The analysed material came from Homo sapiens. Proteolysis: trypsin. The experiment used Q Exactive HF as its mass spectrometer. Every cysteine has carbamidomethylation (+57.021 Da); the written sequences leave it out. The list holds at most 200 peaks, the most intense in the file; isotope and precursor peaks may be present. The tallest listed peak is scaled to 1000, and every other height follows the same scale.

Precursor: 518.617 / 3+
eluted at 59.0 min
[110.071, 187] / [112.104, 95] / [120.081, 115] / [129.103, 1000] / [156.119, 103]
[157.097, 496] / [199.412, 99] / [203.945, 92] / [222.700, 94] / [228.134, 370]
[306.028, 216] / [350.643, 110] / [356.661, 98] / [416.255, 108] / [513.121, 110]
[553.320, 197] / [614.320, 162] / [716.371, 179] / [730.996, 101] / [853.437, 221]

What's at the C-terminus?
R, that is, arginine.

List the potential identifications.
GVAVGVAFHYHLQR
Confidence: high, 99%
Alternative assignments: none close

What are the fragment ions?
y3 416.26; y4 553.32; y5 716.37; y6 853.44; y10++ 614.32; b2 157.10; b3 228.13; a2 129.10; H immonium 110.07; F immonium 120.08

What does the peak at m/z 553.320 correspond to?
The signal at m/z 553.320 is annotated y4: the last 4 residues (HLQR), charge 1+.

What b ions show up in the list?
b2 and b3.